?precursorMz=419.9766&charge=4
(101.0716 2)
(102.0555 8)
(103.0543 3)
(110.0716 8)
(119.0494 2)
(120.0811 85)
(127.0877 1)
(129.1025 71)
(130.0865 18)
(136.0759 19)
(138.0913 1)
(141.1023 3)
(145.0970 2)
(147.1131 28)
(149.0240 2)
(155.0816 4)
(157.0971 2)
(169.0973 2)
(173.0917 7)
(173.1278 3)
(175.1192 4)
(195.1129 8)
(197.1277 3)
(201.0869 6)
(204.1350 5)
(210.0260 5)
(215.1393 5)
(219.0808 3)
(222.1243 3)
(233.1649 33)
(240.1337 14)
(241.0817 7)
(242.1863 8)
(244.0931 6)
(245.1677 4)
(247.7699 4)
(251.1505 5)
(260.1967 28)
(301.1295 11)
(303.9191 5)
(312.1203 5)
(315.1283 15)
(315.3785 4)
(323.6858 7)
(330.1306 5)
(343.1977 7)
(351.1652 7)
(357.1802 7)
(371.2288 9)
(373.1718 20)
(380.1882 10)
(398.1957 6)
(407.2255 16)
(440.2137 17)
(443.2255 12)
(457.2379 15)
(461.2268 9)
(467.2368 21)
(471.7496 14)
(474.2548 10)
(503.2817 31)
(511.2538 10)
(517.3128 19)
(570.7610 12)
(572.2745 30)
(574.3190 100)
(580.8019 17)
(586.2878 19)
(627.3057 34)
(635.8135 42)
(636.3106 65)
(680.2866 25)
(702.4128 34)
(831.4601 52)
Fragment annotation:
147.1131 y1
260.1967 y2
503.2817 y4
574.3190 y5
702.4128 y6
831.4601 y7
517.3128 b4
323.6858 b5 2+
129.1025 y1-H2O
130.0865 y1-NH3
242.1863 y2-H2O
371.2288 y3-H2O
343.1977 y6-NH3 2+
407.2255 y7-H2O 2+
471.7496 y8-H2O 2+
572.2745 y10-NH3 2+
636.3106 b11-NH3 2+
233.1649 a2
173.0917 internal EA-CO
201.0869 internal EA
244.0931 internal NE
312.1203 internal EAE-H2O
315.1283 internal ANE
330.1306 internal EAE
443.2255 internal EKAN
457.2379 internal KQEA
101.0716 imm Q
102.0555 imm E
120.0811 imm F
Candidate peptides:
#1 FIKQEAEEKANEIK [99%]
PTMs: none; Calculated monoisotopic mass: 1675.8781 Da; Cleavages seen: 8 of 13; Observed mass: 1675.877 Da; Order not shown by the fragments: F1-Q4, A6-E7, N11-E12

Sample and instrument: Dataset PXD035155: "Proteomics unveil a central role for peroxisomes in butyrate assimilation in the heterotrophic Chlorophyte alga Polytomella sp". Sampled organism(s): Polytomella sp. SAG 198.80. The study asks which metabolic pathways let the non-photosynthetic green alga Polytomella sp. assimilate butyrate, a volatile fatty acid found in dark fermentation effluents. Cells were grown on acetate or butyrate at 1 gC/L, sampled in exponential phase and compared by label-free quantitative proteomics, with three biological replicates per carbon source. Experimental condition: strain: SAG 198.80; material: cells; medium: HAP medium with acetate (1 gC/L); time: exponential growth phase. The peptides come from proteins digested with trypsin. Instrument for these spectra: Q Exactive HF.